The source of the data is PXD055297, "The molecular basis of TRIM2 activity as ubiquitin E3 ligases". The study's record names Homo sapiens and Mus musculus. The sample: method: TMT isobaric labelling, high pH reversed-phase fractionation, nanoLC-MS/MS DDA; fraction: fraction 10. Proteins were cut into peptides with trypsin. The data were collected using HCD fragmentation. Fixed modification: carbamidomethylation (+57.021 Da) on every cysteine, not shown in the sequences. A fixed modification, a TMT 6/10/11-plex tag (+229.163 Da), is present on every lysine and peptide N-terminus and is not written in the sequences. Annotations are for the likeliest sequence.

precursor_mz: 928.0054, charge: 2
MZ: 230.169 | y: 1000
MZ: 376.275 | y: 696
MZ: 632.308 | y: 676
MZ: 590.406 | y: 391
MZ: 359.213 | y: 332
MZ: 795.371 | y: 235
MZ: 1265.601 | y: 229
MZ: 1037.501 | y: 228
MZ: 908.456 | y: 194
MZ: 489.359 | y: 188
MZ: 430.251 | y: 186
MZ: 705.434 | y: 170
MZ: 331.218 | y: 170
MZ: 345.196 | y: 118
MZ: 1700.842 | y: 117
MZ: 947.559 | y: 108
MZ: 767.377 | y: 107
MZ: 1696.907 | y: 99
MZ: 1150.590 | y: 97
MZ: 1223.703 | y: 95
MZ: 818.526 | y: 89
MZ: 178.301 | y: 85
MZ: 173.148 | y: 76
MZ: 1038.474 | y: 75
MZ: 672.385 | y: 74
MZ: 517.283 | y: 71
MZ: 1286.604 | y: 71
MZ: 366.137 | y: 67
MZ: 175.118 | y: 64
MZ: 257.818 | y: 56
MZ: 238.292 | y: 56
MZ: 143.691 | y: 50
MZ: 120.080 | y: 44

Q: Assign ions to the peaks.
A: 376.275 y1 | 489.359 y2 | 590.406 y3 | 705.434 y4 | 818.526 y5 | 947.559 y6 | 1223.703 y8 | 359.213 b1 | 430.251 b2 | 517.283 b3 | 632.308 b4 | 795.371 b5 | 908.456 b6 | 1037.501 b7 | 1150.590 b8 | 1265.601 b9 | 331.218 a1 | 767.377 a5 | 230.169 tag ion

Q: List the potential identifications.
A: EASDYLELDTIK (confident)